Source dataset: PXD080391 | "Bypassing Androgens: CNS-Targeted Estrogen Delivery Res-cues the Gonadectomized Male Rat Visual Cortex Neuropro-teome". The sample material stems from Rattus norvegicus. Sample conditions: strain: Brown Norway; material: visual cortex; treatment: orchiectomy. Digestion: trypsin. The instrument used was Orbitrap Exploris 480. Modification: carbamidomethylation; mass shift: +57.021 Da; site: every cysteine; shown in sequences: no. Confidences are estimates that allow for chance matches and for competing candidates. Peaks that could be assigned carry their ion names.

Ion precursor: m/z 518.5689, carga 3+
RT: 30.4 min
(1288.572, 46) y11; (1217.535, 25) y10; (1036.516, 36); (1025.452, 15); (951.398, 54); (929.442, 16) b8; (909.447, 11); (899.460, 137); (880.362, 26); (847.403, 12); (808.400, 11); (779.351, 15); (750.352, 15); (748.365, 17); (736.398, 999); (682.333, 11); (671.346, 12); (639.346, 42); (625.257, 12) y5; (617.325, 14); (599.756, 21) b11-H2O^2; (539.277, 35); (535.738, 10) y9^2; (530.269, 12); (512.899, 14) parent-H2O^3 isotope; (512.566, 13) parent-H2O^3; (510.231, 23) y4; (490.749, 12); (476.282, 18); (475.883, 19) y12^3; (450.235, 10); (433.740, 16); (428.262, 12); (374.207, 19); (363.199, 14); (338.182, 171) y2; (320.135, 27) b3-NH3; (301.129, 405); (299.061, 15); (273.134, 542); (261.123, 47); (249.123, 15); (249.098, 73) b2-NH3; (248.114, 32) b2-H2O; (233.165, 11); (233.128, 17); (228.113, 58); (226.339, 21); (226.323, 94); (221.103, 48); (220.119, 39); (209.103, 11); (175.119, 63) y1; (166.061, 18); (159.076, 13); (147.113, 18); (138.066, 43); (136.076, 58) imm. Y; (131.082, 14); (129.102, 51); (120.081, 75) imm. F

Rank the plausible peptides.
{"QHAFSMARN[Deamidated]GDYR": 0.99}